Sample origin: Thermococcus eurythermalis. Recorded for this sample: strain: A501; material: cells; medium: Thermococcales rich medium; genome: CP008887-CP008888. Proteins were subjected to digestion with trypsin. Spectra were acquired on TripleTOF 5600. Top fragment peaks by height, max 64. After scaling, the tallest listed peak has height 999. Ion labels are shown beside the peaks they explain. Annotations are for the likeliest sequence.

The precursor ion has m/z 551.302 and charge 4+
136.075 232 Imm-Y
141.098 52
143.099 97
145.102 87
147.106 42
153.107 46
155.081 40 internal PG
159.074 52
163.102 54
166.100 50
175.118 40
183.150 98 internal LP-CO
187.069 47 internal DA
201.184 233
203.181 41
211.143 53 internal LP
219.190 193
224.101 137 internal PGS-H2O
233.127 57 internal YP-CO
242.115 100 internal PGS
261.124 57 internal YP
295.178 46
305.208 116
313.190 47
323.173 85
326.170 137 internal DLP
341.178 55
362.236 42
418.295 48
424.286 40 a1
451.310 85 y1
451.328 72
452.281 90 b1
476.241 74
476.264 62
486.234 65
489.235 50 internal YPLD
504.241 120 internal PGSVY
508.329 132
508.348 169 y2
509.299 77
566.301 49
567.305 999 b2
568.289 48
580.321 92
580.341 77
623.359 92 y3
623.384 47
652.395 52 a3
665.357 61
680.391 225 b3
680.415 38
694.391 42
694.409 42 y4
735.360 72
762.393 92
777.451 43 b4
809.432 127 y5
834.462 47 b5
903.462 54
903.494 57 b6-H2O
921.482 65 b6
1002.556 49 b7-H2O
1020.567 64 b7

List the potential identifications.
[iTRAQ8plex]-FDLPGSVYPLDADGK[iTRAQ8plex] (very strong)

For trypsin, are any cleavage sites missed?
None were missed.

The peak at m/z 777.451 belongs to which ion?
The ion b4 accounts for m/z 777.451: the first 4 residues (FDLP), charge 1+.

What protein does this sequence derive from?
prolyl oligopeptidase (TEU_09560, A0A097QVR2), residues 319 to 333.